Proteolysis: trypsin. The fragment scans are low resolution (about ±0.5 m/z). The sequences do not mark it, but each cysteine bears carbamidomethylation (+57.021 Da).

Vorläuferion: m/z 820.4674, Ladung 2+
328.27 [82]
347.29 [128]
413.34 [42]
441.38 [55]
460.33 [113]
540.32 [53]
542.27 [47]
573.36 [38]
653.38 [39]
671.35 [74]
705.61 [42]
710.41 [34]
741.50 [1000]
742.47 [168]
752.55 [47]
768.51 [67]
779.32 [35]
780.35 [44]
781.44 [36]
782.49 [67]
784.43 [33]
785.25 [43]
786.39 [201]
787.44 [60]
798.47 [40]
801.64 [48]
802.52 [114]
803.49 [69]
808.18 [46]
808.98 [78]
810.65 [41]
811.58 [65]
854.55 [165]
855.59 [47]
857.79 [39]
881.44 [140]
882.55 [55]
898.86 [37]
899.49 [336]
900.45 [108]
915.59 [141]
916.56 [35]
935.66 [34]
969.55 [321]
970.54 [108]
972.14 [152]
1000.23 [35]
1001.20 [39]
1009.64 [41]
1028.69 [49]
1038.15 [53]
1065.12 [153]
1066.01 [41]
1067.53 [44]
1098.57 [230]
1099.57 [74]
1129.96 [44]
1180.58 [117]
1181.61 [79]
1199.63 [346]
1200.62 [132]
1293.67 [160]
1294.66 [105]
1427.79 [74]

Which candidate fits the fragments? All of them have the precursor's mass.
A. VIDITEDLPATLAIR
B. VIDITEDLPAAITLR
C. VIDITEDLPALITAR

Choice C (VIDITEDLPALITAR). Matched fragment ions of the b and y series: 14 for A, 14 for B and 18 for C.

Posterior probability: 99%
Ions assigned: 347.29 y3; 460.33 y4; 573.36 y5; 741.50 y7; 854.55 y8; 969.55 y9; 1098.57 y10; 1199.63 y11; 1427.79 y13; 328.27 b3; 441.38 b4; 542.27 b5; 671.35 b6; 786.39 b7; 899.49 b8; 1067.53 b10; 1180.58 b11; 1293.67 b12; 653.38 b6-H2O; 768.51 b7-H2O; 881.44 b8-H2O; 413.34 a4; 811.58 parent-H2O 2+; 742.47 y7 isotope; 787.44 b7 isotope; 855.59 y8 isotope; 882.55 b8-H2O isotope; 900.45 b8 isotope; 970.54 y9 isotope; 1099.57 y10 isotope; 1200.62 y11 isotope; 1294.66 b12 isotope